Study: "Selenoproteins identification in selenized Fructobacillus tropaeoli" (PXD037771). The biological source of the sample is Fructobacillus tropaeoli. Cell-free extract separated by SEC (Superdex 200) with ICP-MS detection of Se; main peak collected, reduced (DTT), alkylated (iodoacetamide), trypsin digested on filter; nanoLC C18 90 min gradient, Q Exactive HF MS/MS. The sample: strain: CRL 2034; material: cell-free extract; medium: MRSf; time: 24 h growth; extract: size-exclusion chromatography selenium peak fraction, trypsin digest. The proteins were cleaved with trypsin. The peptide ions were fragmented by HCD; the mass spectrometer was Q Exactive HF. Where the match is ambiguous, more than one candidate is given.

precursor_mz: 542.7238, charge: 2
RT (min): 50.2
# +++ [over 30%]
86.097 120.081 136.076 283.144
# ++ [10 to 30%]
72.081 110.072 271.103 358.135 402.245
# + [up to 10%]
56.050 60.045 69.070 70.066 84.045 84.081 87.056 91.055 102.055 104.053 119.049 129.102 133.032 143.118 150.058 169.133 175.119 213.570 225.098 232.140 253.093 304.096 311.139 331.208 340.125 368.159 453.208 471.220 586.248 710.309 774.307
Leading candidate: YFGMDLSHD 99%
Elemental formula: C48H65N11O16S | Calculated mass: 1083.4331 Da | Error: -0.1 ppm | Matched intensity: 79% | Source protein: Amino acid ABC transporter substrate-binding protein (FTRO_0041350, A0A3F3H1B6) | Location: 255-263 | Taxon: Fructobacillus tropaeoli | Order not fixed by the main ion series: Y1-F2, H8-D9
Assigned peaks:
Imm-S 60.045
Imm-L/I 86.097
Imm-M 104.053
Imm-H 110.072
Imm-F 120.081
Imm-Y 136.076
internal SH 225.098
y2-18 253.093
y2 271.103
a2 283.144
internal GMD 304.096
b2 311.139
y3-18 340.125
y3 358.135
b3 368.159
y4-18 453.208
y4 471.220
y5 586.248
y7 774.307